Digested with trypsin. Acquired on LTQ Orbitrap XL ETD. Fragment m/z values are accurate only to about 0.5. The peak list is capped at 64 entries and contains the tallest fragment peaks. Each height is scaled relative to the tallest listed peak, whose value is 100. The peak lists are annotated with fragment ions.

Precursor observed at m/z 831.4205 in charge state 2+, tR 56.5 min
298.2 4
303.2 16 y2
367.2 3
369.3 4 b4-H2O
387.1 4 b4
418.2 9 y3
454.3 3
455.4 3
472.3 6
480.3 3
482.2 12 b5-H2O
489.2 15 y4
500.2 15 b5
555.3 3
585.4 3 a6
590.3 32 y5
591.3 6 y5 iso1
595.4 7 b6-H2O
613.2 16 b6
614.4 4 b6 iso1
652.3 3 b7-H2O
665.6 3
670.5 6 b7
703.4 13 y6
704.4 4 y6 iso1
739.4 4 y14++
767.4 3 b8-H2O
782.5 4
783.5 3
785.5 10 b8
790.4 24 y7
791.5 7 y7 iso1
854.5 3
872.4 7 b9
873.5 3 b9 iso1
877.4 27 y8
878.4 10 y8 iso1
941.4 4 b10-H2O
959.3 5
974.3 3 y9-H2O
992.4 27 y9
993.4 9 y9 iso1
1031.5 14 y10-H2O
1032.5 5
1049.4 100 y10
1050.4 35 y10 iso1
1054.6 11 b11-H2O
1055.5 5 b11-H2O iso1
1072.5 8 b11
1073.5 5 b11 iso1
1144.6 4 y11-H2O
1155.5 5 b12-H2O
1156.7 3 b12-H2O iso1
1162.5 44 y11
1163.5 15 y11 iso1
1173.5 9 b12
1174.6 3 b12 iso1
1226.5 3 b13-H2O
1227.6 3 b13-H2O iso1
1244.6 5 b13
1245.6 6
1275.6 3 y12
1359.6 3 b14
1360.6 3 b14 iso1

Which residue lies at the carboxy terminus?
Arginine, i.e. R.

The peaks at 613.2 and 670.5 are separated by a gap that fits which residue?
Measured gap 57.3 versus residue mass 57.0: a match to glycine (G).

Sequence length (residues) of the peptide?
The peptide is 16 residues long.

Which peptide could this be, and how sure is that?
{"ALDSLLGDSSLTADQR": "99%"}

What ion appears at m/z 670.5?
What appears at m/z 670.5 is b7, namely the first 7 residues (ALDSLLG), charge 1+.

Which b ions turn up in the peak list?
b4, b5, b6, b7, b8, b9, b11, b12, b13 and b14.